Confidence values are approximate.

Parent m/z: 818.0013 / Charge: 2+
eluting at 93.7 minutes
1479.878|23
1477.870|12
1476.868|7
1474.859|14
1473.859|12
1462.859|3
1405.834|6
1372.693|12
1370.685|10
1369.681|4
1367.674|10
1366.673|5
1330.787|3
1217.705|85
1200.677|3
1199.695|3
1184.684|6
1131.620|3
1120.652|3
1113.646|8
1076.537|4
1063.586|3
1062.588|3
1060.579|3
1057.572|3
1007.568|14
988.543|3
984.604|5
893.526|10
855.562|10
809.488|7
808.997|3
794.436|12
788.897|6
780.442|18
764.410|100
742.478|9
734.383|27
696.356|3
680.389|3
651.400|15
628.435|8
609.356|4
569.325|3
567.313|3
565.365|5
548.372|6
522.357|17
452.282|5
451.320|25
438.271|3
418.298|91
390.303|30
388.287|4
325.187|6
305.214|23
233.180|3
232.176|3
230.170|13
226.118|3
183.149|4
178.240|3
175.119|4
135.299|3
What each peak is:
305.214: tag ion
325.187: int. PLN
390.303: a1
418.298: b1
438.271: int. PLNI
451.320: y1
522.357: y2
567.313: int. PLNIE
609.356: y8^2
628.435: b3
651.400: y3
696.356: int. PLNIEE
742.478: b4
780.442: y4
808.997: precursor-H2O^2
809.488: precursor-NH3^2
855.562: b5
893.526: y5
984.604: b6
1007.568: y6
1113.646: b7
1120.652: y7
1184.684: b8
1199.695: y8-H2O
1200.677: y8-NH3
1217.705: y8
Possible peptides:
#1 [TMTpro]-LPLNIEEAK[TMTpro] (99%)
Chemical formula: C62[13C]14H129N13[15N]4O21
Precursor error: -1.2 ppm
Cleavages seen: 8 of 8
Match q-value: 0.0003
From protein: Apoptotic protease-activating factor 1 (APAF1, O14727)
Observed mass: 1633.988 Da
Residues whose order the peaks leave open: none

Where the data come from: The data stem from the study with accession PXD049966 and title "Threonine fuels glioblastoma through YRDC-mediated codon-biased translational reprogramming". The biological source of the sample is Homo sapiens. The study asks how threonine and the tRNA t6A-modifying enzyme YRDC support elevated translation in glioblastoma stem cells. Proteomes of patient-derived glioblastoma stem cells grown in control or threonine-altered medium were compared using multiplexed TMTpro labelling. Conditions of this sample: strain: GSC456; material: glioblastoma stem cells; health: glioblastoma; fraction: 04. The digesting enzyme was trypsin. The measurements used Orbitrap Fusion Lumos as the mass spectrometer and HCD for fragmentation.